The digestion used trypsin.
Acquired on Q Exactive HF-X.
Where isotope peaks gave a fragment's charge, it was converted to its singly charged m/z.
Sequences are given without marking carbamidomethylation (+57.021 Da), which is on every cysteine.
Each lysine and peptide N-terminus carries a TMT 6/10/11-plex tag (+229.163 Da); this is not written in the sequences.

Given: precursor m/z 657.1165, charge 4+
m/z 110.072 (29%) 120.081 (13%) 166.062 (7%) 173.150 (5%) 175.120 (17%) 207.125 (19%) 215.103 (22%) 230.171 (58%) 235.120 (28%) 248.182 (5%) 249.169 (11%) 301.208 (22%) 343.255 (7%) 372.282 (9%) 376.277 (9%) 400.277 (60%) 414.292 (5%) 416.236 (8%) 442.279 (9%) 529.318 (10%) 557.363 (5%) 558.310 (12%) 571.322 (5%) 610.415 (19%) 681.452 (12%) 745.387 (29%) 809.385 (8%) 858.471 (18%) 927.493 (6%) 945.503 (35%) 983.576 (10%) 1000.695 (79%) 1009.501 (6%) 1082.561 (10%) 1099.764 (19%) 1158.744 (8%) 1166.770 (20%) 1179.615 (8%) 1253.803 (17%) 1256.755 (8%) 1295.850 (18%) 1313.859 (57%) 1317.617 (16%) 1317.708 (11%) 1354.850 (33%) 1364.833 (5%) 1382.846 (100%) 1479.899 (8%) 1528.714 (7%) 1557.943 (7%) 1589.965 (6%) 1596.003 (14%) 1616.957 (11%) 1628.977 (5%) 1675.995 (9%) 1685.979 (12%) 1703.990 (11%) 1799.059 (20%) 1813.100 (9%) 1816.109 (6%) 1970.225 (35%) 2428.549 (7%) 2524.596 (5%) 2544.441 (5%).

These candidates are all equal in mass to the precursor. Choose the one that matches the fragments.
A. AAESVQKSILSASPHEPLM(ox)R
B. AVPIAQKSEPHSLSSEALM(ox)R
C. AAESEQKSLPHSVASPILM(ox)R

B fits best. Per candidate, the matched b and y ions number 2 for A, 13 for B and 2 for C.

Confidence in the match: 0.99
What each peak is:
imm H: 110.072
y1: 175.120
tag ion: 230.171
b1: 301.208
a2: 372.282
b2: 400.277
y4-CH4SO: 442.279
int. AQK: 557.363
y5-CH4SO: 571.322
b4: 610.415
b5: 681.452
y7-CH4SO: 745.387
y7: 809.385
y8-CH4SO: 858.471
y9-CH4SO: 945.503
y9: 1009.501
y10-CH4SO: 1082.561
b7: 1166.770
y11-CH4SO: 1179.615
b8: 1253.803
a9: 1354.850
b9-H2O: 1364.833
b9: 1382.846
b10: 1479.899
b11: 1616.957
a12: 1675.995
b12-H2O: 1685.979
b12: 1703.990
b13-H2O: 1799.059